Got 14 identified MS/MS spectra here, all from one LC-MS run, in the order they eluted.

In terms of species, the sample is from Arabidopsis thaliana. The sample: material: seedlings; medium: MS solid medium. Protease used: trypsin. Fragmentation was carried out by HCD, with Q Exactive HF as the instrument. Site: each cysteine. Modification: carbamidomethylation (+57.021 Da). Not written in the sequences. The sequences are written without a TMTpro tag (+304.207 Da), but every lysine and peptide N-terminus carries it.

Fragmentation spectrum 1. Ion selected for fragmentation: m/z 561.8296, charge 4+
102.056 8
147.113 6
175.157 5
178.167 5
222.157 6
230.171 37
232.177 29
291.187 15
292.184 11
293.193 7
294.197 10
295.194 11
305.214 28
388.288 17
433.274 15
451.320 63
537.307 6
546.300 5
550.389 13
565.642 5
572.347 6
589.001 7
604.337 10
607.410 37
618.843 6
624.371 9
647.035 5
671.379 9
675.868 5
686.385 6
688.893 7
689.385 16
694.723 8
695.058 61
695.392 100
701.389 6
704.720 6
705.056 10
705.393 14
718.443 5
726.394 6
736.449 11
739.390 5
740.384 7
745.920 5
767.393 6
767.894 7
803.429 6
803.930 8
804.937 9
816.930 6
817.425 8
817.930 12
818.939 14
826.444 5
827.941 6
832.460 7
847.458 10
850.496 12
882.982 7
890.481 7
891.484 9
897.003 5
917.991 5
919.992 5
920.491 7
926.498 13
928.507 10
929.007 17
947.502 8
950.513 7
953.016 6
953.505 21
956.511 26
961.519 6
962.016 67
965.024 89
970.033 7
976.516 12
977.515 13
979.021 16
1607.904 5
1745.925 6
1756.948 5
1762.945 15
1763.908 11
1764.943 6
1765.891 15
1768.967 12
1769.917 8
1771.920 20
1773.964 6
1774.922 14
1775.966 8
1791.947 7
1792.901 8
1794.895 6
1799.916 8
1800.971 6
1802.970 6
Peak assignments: 451.320: y1; 550.389: y2; 607.410: y3; 736.449: y4; 850.496: y5; 433.274: b1; 295.194: b2(2+); 832.460: b4; 818.939: b8(2+); 546.300: b8(3+); 847.458: b9(2+); 897.003: b10(2+); 718.443: y4-18; 961.519: y6-18; 572.347: b2-17; 701.389: b3-17; 624.371: b5-17(2+); 688.893: b6-17(2+); 745.920: b7-17(2+); 1775.966: b10-17; 102.056: immonium E; 305.214: cleaved tag
Best hit: QRENKENEGVK selected as M+1 (prob. 99%)

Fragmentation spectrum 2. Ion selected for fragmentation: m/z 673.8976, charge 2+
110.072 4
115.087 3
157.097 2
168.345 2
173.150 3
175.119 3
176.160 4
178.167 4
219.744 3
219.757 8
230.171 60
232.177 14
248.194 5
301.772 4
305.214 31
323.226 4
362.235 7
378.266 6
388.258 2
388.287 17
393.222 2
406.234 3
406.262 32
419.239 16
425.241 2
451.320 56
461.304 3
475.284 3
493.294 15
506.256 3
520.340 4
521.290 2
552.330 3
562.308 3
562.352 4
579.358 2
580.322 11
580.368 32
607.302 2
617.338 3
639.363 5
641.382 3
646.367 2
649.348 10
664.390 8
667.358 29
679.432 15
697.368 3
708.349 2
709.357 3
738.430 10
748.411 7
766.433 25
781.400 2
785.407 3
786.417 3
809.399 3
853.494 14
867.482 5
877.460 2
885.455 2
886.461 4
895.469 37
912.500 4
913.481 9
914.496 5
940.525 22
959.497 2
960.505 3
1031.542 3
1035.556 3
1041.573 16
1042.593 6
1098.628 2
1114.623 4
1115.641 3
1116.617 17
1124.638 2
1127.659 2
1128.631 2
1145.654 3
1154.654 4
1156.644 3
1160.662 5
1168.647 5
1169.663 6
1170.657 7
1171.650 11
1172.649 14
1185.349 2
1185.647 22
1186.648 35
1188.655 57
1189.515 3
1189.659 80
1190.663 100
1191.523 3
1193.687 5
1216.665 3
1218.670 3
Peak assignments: 451.320: y1; 580.368: y2; 679.432: y3; 853.494: y5; 940.525: y6; 406.262: b1; 493.294: b2; 580.322: b3; 667.358: b4; 766.433: b5; 895.469: b6; 562.352: y2-18; 475.284: b2-18; 649.348: b4-18; 748.411: b5-18; 877.460: b6-18; 378.266: a1; 552.330: a3; 639.363: a4; 738.430: a5; 664.390: precursor-18(2+); 305.214: cleaved tag
Best hit: TSSSVEK selected as M+1 (prob. 99%)

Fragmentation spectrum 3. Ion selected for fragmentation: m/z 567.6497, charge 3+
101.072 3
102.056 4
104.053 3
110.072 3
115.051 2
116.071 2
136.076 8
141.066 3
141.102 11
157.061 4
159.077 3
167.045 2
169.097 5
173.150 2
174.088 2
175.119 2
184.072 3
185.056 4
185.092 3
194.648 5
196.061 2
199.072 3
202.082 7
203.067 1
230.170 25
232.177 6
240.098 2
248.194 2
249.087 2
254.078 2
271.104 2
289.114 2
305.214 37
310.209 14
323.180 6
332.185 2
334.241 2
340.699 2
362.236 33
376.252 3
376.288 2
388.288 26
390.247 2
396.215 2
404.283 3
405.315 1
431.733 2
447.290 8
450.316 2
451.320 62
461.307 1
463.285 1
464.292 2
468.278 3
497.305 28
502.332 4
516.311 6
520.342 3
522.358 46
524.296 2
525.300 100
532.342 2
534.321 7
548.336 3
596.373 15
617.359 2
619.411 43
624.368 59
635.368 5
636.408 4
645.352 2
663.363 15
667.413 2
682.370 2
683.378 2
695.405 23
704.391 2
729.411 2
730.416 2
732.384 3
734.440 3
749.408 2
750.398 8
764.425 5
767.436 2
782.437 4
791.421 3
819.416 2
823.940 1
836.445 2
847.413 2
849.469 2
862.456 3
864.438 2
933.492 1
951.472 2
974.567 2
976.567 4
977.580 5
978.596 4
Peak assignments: 451.320: y1; 522.358: y2; 767.436: y4; 376.252: b1; 447.290: b2; 534.321: b3; 663.363: b4; 791.421: b5; 862.456: b6; 933.492: b7; 516.311: b3-18; 645.352: b4-18; 635.368: a4; 101.072: immonium Q; 102.056: immonium E; 104.053: immonium M; 305.214: cleaved tag
Best hit: AASEQAAMNAK selected as M+1 (prob. 99%)

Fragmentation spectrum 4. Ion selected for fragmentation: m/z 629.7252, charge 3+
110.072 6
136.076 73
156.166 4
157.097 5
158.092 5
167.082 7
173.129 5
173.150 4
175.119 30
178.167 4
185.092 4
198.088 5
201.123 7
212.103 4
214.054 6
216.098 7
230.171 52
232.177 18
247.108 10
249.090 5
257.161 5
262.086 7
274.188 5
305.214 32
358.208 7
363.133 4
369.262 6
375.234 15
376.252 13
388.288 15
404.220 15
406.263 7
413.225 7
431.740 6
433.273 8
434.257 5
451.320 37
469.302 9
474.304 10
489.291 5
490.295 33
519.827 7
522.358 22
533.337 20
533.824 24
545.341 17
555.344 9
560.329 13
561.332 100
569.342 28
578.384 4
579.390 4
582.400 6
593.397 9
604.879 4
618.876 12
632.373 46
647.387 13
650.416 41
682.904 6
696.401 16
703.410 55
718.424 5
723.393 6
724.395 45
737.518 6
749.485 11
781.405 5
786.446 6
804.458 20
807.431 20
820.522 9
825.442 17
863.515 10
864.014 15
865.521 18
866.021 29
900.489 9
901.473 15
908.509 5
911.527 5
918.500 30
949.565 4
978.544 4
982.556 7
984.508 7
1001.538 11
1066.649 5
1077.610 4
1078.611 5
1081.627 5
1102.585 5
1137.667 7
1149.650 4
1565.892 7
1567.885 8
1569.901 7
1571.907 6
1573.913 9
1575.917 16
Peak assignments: 451.320: y1; 522.358: y2; 593.397: y3; 650.416: y4; 749.485: y5; 820.522: y6; 949.565: y7; 1078.611: y8; 1149.650: y9; 737.518: b1; 369.262: b1(2+); 469.302: b3(2+); 1066.649: b4; 533.824: b4(2+); 1137.667: b5; 569.342: b5(2+); 618.876: b6(2+); 647.387: b7(2+); 682.904: b8(2+); 718.424: b9(2+); 305.214: cleaved tag
Best hit: KAEEAVGAAK selected as M+1 (prob. 99%)

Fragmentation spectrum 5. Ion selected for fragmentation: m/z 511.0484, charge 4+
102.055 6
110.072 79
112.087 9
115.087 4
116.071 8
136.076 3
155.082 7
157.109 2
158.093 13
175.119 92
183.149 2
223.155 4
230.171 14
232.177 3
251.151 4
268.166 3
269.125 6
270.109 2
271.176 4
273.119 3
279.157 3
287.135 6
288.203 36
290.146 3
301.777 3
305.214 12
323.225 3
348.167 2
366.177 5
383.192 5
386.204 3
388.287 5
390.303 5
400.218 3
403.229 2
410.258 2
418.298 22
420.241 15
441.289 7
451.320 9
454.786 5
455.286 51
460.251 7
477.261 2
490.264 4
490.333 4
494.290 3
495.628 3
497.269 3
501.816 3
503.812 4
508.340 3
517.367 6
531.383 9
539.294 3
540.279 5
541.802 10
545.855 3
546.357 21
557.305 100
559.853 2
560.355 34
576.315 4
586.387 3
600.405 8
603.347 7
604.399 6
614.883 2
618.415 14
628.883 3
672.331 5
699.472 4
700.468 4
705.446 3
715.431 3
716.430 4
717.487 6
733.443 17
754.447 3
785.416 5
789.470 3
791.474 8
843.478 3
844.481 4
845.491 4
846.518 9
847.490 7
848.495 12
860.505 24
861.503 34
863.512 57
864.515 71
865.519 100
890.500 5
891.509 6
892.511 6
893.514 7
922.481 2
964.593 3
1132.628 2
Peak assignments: 175.119: y1; 290.146: y2; 403.229: y3; 460.251: y4; 557.305: y5; 279.157: y5(2+); 672.331: y6; 785.416: y7; 922.481: y8; 420.241: b1; 477.261: b2; 455.286: b3(2+); 503.812: b4(2+); 560.355: b5(2+); 628.883: b6(2+); 495.628: b8(3+); 157.109: y1-18; 158.093: y1-17; 273.119: y2-17; 386.204: y3-17; 539.294: y5-18; 540.279: y5-17; 268.166: internal-PGL; 270.109: internal-DPG; 366.177: internal-HLD; 383.192: internal-LDPG; 576.315: internal-PLHLD; 700.468: internal-GKPL; 110.072: immonium H; 112.087: immonium R-17; 305.214: cleaved tag
Best hit: N(+0.98)GKPLHLDPGLDR (prob. 99%)

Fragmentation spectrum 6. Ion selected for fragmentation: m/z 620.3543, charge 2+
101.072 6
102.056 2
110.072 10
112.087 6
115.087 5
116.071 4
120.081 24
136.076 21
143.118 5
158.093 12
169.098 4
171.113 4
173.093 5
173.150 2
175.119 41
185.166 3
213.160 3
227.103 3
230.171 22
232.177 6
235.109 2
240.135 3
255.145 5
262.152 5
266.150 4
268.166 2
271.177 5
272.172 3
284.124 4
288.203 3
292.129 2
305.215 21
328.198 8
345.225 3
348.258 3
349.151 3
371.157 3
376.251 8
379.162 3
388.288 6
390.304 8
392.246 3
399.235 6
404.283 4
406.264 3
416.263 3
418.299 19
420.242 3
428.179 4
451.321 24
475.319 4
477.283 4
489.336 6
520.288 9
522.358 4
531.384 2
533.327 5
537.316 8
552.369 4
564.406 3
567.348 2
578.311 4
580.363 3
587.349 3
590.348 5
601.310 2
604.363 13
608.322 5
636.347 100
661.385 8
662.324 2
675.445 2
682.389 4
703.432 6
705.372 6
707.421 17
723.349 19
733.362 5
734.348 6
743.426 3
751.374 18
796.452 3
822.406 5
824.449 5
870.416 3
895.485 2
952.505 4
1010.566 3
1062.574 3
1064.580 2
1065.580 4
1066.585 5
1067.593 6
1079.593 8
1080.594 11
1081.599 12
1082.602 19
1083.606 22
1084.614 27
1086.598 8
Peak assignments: 175.119: y1; 288.203: y2; 345.225: y3; 416.263: y4; 636.347: y6; 751.374: y7; 822.406: y8; 418.299: b1; 489.336: b2; 604.363: b3; 661.385: b4; 824.449: b5; 895.485: b6; 952.505: b7; 158.093: y1-17; 271.177: y2-17; 328.198: y3-17; 399.235: y4-17; 734.348: y7-17; 390.304: a1; 796.452: a5; 292.129: internal-GYA; 349.151: internal-GYAG; 112.087: immonium R-17; 136.076: immonium Y; 305.215: cleaved tag
Best hit: LAN(+0.98)GYAGLR (prob. 99%)

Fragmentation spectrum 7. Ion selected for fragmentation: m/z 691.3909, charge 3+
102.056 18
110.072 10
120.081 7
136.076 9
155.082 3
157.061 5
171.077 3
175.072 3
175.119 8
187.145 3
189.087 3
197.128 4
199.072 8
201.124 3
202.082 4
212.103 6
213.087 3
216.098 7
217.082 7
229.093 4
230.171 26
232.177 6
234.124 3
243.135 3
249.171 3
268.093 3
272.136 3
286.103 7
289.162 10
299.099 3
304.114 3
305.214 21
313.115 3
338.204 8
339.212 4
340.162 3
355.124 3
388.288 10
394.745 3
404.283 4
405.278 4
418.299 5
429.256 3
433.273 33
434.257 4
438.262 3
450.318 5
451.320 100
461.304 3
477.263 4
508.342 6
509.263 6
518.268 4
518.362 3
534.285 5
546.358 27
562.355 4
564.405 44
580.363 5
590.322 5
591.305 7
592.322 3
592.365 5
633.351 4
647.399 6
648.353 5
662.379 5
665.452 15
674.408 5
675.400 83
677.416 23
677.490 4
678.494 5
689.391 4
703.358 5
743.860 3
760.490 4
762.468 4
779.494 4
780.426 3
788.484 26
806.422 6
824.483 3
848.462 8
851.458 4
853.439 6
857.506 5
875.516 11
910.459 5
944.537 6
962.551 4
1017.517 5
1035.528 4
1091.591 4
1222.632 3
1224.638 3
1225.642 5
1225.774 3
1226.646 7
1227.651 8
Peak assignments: 451.320: y1; 564.405: y2; 665.452: y3; 779.494: y4; 433.273: b1; 546.358: b2; 675.400: b3; 788.484: b4; 875.516: b5; 962.551: b6; 1091.591: b7; 762.468: y4-17; 857.506: b5-18; 944.537: b6-18; 405.278: a1; 518.362: a2; 647.399: a3; 760.490: a4; 157.061: internal-SS-18; 175.072: internal-SS; 189.087: internal-SE-28; 199.072: internal-SE-18; 201.124: internal-IS; 202.082: internal-SN; 216.098: internal-NT; 217.082: internal-SE; 229.093: internal-NN; 243.135: internal-LE; 286.103: internal-SSE-18; 304.114: internal-SSE; 102.056: immonium E; 305.214: cleaved tag
Best hit: QLEISSESNNTLK selected as M+1 (prob. 98%)

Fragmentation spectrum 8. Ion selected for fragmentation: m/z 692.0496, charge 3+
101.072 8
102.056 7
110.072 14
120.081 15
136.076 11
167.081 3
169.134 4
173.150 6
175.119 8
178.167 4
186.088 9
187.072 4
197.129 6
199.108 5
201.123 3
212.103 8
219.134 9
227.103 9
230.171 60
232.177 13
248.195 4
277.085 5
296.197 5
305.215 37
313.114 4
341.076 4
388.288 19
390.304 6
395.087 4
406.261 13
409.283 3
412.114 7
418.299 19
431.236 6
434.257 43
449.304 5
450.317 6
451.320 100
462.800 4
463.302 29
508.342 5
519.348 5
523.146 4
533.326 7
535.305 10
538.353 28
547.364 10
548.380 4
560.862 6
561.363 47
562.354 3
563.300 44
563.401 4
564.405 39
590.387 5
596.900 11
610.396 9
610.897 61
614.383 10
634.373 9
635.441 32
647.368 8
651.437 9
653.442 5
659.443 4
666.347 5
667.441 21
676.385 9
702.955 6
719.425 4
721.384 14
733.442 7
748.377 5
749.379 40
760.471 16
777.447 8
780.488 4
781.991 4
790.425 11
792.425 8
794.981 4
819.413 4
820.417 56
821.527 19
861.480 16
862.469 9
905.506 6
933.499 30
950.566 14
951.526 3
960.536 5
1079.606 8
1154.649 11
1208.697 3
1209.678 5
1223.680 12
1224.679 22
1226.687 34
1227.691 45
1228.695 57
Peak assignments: 451.320: y1; 538.353: y2; 651.437: y3; 780.488: y4; 434.257: b1; 676.385: b3; 790.425: b4; 960.536: b6; 406.261: a1; 519.348: a2; 102.056: immonium E; 305.215: cleaved tag
Best hit: EIENAVGGAM(+15.99)ELSK selected as M+2 (prob. 98%)

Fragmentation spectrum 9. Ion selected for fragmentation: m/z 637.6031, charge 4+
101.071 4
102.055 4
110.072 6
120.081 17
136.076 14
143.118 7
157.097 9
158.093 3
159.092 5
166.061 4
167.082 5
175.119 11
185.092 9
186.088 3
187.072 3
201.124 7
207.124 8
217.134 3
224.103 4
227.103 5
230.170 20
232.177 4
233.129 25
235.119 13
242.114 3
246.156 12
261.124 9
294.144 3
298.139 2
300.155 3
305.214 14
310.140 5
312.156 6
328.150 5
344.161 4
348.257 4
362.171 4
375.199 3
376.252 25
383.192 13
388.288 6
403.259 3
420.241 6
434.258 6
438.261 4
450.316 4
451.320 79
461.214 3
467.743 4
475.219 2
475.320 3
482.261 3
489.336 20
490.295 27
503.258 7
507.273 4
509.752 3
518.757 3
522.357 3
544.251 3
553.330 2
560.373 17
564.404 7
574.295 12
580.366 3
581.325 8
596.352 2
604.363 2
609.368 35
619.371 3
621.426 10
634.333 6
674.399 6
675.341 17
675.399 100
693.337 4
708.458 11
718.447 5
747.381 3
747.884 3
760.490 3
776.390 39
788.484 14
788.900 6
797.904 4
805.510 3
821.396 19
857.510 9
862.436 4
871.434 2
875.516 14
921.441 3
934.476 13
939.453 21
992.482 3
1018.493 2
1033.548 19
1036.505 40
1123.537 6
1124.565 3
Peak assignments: 451.320: y1; 564.404: y2; 621.426: y3; 708.458: y4; 805.510: y5; 403.259: y5(2+); 420.241: b1; 507.273: b2; 693.337: b4; 821.396: b5; 934.476: b6; 1033.548: b7; 634.333: b9(2+); 747.381: b11(2+); 797.904: b12(2+); 871.434: b13(2+); 788.484: y5-17; 788.900: b12-18(2+); 862.436: b13-18(2+); 224.103: internal-PSG-18; 242.114: internal-PSG; 310.140: internal-PET-18; 328.150: internal-PET; 461.214: internal-PHPE; 475.219: internal-PETF; 101.071: immonium Q; 102.055: immonium E; 110.072: immonium H; 120.081: immonium F; 305.214: cleaved tag; 747.884: b11(2+) 13C
Best hit: DSEGQLVPHPETFPSGIK selected as M+1 (prob. 99%)

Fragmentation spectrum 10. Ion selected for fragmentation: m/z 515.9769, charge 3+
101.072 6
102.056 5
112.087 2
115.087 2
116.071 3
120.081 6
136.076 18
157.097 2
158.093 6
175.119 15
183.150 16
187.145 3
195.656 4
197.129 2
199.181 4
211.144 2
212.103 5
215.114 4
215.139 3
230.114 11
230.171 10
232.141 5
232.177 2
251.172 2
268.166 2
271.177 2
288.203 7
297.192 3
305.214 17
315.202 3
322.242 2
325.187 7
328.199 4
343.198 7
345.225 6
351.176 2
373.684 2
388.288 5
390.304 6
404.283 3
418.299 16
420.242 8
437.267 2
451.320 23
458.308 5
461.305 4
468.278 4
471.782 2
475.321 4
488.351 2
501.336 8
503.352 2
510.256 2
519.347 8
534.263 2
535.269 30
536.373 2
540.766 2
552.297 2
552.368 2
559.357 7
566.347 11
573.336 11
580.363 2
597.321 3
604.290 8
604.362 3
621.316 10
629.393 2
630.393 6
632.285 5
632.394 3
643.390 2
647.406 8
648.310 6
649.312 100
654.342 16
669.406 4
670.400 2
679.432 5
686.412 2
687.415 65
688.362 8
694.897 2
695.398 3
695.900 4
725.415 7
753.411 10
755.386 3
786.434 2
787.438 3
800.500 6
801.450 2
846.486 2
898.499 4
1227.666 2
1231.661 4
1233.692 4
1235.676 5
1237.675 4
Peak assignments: 175.119: y1; 288.203: y2; 573.336: y5; 688.362: y6; 801.450: y7; 898.499: y8; 418.299: b1; 519.347: b2; 647.406: b3; 158.093: y1-17; 271.177: y2-17; 501.336: b2-18; 629.393: b3-18; 390.304: a1; 101.072: immonium Q; 102.056: immonium E; 112.087: immonium R-17; 305.214: cleaved tag; 630.393: b3-18 13C
Best hit: ITQPLDGVEIR selected as M+1 (prob. 90%)

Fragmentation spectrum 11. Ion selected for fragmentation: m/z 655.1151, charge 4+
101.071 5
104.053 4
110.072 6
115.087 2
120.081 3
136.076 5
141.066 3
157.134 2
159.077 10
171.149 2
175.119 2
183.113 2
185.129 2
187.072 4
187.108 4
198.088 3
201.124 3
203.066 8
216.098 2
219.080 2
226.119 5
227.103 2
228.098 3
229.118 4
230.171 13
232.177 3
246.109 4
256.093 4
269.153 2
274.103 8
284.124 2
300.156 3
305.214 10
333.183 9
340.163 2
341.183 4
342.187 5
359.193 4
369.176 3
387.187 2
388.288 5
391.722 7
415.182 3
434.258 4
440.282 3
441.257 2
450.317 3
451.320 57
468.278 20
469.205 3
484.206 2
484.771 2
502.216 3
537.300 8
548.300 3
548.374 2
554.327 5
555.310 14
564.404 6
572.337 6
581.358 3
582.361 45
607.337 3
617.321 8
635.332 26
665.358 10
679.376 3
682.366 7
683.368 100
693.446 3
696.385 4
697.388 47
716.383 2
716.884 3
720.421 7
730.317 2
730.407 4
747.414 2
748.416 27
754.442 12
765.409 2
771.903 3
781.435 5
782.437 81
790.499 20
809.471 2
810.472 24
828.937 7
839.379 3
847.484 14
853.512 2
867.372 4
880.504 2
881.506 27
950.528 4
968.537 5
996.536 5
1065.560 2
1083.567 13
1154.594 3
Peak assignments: 451.320: y1; 564.404: y2; 693.446: y3; 790.499: y4; 716.383: y9(2+); 828.937: y11(2+); 434.258: b1; 548.300: b3; 635.332: b4; 748.416: b5; 847.484: b6; 1083.567: b17(2+); 771.903: y10-17(2+); 617.321: b4-18; 730.407: b5-18; 607.337: a4; 720.421: a5; 340.163: internal-PQN; 469.205: internal-PQNE; 730.317: internal-PQNEFN; 101.071: immonium Q; 110.072: immonium H; 120.081: immonium F; 305.214: cleaved tag; 716.884: y9(2+) 13C
Best hit: EGGSIVLPQNEFNHPELK selected as M+1 (prob. 99%)

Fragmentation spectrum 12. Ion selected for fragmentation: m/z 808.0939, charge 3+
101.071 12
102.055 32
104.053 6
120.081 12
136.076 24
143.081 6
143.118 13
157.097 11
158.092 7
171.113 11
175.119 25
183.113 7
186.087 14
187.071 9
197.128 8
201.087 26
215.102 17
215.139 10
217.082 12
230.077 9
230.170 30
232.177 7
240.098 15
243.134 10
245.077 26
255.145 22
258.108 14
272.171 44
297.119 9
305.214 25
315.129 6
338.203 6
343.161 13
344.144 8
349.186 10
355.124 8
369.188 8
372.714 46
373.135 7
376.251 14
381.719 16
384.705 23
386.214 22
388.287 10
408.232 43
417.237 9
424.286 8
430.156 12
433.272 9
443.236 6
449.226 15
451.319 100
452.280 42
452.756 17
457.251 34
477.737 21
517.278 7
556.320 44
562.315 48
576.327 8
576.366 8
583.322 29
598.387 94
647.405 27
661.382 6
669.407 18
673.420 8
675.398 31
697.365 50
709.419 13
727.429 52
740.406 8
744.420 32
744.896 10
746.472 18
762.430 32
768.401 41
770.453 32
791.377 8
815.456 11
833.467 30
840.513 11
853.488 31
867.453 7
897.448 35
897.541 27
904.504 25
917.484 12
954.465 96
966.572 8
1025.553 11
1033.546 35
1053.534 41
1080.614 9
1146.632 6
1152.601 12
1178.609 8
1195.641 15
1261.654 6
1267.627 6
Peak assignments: 451.319: y1; 598.387: y2; 727.429: y3; 840.513: y4; 897.541: y5; 452.280: b1; 583.322: b2; 697.365: b3; 768.401: b4; 897.448: b5; 954.465: b6; 1053.534: b7; 1152.601: b8; 1267.627: b9; 709.419: y3-18; 424.286: a1; 740.406: a4; 240.098: internal-AEG-18; 258.108: internal-AEG; 297.119: internal-NAE-18; 315.129: internal-NAE; 344.144: internal-VDE; 355.124: internal-DEQ-18; 373.135: internal-DEQ; 430.156: internal-DEQG; 101.071: immonium Q; 102.055: immonium E; 104.053: immonium M; 120.081: immonium F; 305.214: cleaved tag
Best hit: FMNAEGVVDEQGLEFK selected as M+1 (prob. 99%)

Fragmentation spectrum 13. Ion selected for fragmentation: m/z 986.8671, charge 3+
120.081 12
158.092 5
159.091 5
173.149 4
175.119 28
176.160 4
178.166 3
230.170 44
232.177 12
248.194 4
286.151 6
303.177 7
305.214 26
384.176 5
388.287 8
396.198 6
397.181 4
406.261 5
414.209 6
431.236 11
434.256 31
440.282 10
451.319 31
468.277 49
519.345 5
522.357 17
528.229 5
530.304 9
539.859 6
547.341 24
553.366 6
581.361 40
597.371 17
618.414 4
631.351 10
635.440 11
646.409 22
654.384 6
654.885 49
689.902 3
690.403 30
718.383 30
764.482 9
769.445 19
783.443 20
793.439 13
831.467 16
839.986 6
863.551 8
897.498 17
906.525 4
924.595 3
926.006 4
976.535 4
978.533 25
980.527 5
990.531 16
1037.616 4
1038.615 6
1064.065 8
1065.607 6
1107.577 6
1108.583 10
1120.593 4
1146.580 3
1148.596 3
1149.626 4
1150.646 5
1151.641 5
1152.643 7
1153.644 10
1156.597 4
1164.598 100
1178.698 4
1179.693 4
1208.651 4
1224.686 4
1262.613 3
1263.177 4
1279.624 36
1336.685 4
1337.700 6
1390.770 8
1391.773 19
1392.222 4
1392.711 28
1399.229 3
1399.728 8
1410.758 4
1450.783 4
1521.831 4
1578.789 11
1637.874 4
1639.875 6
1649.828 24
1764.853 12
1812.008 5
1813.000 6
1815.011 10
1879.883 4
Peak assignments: 175.119: y1; 303.177: y2; 431.236: y3; 530.304: y4; 631.351: y5; 718.383: y6; 831.467: y7; 978.533: y8; 1107.577: y9; 1164.598: y10; 1279.624: y11; 1392.711: y12; 1578.789: y13; 1649.828: y14; 1764.853: y15; 1879.883: y16; 1156.597: y17(2+); 434.256: b1; 547.341: b2; 646.409: b3; 539.859: b4(2+); 597.371: b5(2+); 654.885: b6(2+); 690.403: b7(2+); 783.443: b8(2+); 839.986: b9(2+); 897.498: b10(2+); 926.006: b11(2+); 990.531: b12(2+); 1064.065: b13(2+); 158.092: y1-17; 286.151: y2-17; 414.209: y3-17; 1146.580: y10-18; 406.261: a1; 519.345: a2; 618.414: a3; 980.527: precursor-18(3+); 120.081: immonium F; 159.091: immonium W; 305.214: cleaved tag; 1108.583: y9 13C
Best hit: ELVKDDAWLDGEFISTVQQR selected as M+1 (prob. 99%)

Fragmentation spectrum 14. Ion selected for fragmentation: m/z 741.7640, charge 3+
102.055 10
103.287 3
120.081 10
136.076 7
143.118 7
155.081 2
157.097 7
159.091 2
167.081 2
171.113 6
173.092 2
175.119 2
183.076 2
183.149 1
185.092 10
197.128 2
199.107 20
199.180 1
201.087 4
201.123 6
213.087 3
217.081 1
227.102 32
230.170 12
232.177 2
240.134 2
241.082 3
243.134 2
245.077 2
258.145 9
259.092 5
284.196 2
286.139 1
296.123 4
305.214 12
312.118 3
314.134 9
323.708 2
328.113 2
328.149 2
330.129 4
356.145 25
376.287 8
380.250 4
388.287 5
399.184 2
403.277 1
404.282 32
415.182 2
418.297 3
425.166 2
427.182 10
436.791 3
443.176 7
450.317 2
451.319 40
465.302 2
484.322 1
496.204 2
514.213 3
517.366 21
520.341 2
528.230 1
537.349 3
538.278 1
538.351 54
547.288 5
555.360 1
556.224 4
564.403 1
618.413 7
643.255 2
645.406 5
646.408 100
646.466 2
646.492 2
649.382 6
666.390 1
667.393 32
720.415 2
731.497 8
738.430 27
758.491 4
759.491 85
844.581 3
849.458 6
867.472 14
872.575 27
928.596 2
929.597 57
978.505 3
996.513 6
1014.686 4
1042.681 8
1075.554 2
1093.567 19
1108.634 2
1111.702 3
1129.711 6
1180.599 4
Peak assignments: 451.319: y1; 538.351: y2; 667.393: y3; 738.430: y4; 867.472: y5; 996.513: y6; 1093.567: y7; 547.288: y7(2+); 1180.599: y8; 404.282: b1; 517.366: b2; 646.408: b3; 759.491: b4; 872.575: b5; 929.597: b6; 1042.681: b7; 1129.711: b8; 520.341: y2-18; 649.382: y3-18; 720.415: y4-18; 849.458: y5-18; 978.505: y6-18; 1075.554: y7-18; 538.278: y7-18(2+); 1111.702: b8-18; 376.287: a1; 618.413: a3; 731.497: a4; 844.581: a5; 1014.686: a7; 143.118: internal-IG-28; 157.097: internal-SP-28; 167.081: internal-SP-18; 171.113: internal-IG; 173.092: internal-EA-28; 183.076: internal-EA-18; 185.092: internal-SP; 199.107: internal-PE-28; 201.087: internal-EA; 201.123: internal-IS; 217.081: internal-ES; 227.102: internal-PE; 240.134: internal-GIS-18; 241.082: internal-EE-18; 243.134: internal-LE; 258.145: internal-GIS; 259.092: internal-EE; 284.196: internal-IIG; 296.123: internal-SPE-18; 312.118: internal-EEA-18; 314.134: internal-SPE; 330.129: internal-EEA; 356.145: internal-PEE; 427.182: internal-PEEA; 443.176: internal-SPEE; 556.224: internal-PEEAE; 643.255: internal-PEEAES; 102.055: immonium E; 305.214: cleaved tag
Best hit: VLEIIGISPEEAESK selected as M+1 (prob. 99%)